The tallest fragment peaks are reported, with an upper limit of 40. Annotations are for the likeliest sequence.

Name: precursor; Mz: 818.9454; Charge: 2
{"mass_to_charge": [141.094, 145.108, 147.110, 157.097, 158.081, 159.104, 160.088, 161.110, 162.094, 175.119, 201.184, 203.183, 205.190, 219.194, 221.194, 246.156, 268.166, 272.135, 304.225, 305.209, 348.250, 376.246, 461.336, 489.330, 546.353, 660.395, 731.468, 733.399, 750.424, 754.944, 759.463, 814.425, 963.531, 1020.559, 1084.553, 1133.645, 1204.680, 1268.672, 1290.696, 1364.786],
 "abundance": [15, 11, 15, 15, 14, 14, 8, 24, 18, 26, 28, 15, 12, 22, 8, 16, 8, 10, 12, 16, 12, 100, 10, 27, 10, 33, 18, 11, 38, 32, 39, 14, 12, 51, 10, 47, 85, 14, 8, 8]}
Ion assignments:
* 175.12 = y1 +R
* 246.16 = y2 +A
* 376.25 = b1 +(itraq8)-A
* 489.33 = b2 +L
* 546.35 = b3 +G
* 660.40 = b5 +GG
* 759.46 = b6 +V
* 814.43 = y8-CH4SO
* 1084.55 = y12-CH4SO
* 348.25 = a1
* 461.34 = a2
* 731.47 = a6
* 268.17 = PIG internal
* 305.21 = cleaved tag
Top candidate: (itraq8)-ALGGGVPIGAM(ox)M(ox)AR, probability 99%
Mods: an iTRAQ 8-plex tag on the N-terminus, oxidation on M11 and oxidation on M12
Molecular formula: C62[13C]7H121N20[15N]O20S2
Calculated monoisotopic mass: 1635.8743 Da
Precursor mass error: +1.2 ppm
Matched intensity: 38%
Source protein: acetylornithine transaminase (PHATRDRAFT_50577, B7GEJ6)
Stretches of unproven order: P7-M12

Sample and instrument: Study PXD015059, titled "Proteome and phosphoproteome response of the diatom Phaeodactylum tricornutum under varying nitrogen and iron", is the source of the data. Sample species: Phaeodactylum tricornutum. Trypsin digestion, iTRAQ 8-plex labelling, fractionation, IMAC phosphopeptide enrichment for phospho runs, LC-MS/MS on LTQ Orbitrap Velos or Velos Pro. Sample details: material: cells. Digestion enzyme: trypsin. Data were collected on LTQ Orbitrap Velos.